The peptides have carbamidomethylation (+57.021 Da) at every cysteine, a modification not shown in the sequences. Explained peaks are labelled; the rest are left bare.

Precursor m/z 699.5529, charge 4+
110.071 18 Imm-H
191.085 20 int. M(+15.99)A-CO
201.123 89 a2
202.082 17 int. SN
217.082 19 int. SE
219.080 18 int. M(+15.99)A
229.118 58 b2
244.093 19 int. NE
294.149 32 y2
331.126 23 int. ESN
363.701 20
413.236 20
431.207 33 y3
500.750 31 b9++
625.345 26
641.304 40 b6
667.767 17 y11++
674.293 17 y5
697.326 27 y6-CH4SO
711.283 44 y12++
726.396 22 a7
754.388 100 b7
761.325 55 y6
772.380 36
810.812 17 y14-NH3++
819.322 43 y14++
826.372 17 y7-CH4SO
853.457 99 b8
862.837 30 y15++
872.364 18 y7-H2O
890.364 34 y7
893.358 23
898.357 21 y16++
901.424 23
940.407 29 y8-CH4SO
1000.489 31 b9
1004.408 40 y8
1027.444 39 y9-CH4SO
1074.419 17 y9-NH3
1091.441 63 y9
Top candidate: VEAFHGLVM(+15.99)ASSESNESNESNEHM(+15.99)K, 99%
Modified residues: oxidation on M9 and oxidation on M24; Mass error: +0.5 ppm; Species: Pisum sativum; Neutral mass: 2794.182 Da; Residues whose order the peaks leave open: V1-E2, A3-G6, S12-E13, N15-E16, N21-E22, M24-K25

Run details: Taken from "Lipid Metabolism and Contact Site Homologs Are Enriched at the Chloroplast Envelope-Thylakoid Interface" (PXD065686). The sample analysed here came from Lathyrus oleraceus. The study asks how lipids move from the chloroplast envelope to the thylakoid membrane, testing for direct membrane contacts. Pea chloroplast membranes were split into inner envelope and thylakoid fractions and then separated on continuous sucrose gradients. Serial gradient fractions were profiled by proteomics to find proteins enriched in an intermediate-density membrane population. Conditions of this sample: material: chloroplast membrane fraction; extract: sucrose gradient membrane fraction, in-gel tryptic digest. Peptides were generated by digestion with trypsin. Instrument of acquisition: Orbitrap Eclipse.